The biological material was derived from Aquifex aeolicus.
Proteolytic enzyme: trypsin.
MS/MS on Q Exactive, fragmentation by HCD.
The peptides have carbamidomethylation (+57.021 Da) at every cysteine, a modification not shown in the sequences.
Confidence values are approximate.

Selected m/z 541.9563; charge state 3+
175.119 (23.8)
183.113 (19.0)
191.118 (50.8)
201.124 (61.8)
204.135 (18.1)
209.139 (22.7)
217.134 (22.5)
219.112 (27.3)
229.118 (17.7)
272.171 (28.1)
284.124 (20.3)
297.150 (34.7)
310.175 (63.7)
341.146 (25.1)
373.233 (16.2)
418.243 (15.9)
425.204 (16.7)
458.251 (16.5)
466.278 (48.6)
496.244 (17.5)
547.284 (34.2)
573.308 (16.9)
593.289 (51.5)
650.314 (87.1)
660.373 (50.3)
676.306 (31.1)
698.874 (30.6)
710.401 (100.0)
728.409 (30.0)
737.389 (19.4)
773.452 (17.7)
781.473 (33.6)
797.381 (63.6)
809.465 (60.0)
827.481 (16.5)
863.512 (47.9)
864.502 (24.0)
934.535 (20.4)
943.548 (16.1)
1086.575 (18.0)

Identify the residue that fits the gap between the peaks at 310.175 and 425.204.
The step is 115.029; aspartate (D) has residue mass 115.027 and matches it.

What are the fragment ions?
310.175 -> y2+; 425.204 -> y3+; 496.244 -> y4+; 593.289 -> y5+; 297.150 -> y5++; 650.314 -> y6+; 797.381 -> y7+; 229.118 -> b2+; 728.409 -> b6+; 827.481 -> b7+; 466.278 -> b4-H2O+; 710.401 -> b6-H2O+; 809.465 -> b7-H2O+; 201.124 -> a2+; 284.124 -> PAD internal; 341.146 -> GPAD internal

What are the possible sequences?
{"EVVRPFVFGPADYK": "99%"}

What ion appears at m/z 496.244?
The peak at m/z 496.244 is assigned to y4+, which represents the last 4 residues (ADYK), charge 1+.

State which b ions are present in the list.
b2, b6 and b7.

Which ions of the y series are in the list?
y2, y3, y4, y5, y6 and y7.

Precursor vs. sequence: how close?
Referenced to the computed m/z of 541.9558, the error is +0.9 ppm.